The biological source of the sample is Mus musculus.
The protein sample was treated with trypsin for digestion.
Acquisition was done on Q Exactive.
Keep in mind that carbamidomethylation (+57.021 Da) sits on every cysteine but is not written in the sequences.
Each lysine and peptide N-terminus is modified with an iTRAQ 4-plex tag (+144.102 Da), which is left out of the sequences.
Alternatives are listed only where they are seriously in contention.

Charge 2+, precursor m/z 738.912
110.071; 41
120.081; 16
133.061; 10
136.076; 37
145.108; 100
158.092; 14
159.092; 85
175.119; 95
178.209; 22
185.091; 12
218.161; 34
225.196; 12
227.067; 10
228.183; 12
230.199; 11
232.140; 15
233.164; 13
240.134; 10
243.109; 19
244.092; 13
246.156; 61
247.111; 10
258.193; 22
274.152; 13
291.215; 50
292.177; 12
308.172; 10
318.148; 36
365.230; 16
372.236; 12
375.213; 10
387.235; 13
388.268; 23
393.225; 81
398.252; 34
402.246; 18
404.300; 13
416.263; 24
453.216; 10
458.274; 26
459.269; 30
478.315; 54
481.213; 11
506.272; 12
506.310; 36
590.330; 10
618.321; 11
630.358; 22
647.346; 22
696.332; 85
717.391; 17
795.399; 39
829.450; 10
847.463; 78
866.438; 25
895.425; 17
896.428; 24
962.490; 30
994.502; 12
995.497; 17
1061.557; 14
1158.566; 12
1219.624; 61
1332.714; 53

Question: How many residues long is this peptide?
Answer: A total of 13 residues.

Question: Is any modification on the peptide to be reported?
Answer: Nope.

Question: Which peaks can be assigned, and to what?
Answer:
y1 +R: 175.119
y5: 590.330
y6 +G: 647.346
y8 +SI: 847.463
y9 +D: 962.490
y10 +V: 1061.557
y12 +GT: 1219.624
b1 +L: 258.193
b3 +GT: 416.263
b5 +VD: 630.358
b6 +S: 717.391
y1-NH3: 158.092
y8-H2O: 829.450
b3-H2O: 398.252
a1: 230.199
a3: 388.268
intact tag: 145.108

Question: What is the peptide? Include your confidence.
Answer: LGTVDSIGSQLSR (0.99)

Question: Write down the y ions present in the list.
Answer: y1, y5, y6, y8, y9, y10 and y12.

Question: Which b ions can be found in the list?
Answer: b1, b3, b5 and b6.

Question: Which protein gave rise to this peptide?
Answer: Solute carrier family 35 member F2 (Slc35f2, Q7TML3), residues 17 to 29.